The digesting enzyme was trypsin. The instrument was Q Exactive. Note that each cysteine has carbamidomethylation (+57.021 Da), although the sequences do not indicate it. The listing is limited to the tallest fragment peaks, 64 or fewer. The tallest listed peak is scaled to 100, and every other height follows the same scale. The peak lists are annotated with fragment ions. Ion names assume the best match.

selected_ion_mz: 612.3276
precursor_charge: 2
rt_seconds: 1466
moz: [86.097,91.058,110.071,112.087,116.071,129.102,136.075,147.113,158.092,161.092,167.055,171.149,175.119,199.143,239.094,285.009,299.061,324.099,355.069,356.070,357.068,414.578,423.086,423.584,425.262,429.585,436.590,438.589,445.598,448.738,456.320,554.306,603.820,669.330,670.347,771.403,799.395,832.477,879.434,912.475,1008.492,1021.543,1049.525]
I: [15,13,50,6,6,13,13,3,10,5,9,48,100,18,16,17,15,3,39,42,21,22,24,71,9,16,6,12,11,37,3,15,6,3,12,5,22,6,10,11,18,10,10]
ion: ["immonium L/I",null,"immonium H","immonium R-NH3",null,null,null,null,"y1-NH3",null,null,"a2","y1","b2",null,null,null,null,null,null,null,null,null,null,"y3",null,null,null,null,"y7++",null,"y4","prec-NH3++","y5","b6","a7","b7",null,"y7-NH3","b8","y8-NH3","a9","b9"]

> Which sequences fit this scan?
VVEARDELHR [0.99]

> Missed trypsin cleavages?
The count is 1, after R5.

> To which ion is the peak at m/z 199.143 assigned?
The signal at m/z 199.143 corresponds to b2, namely the first 2 residues (VV), charge 1+.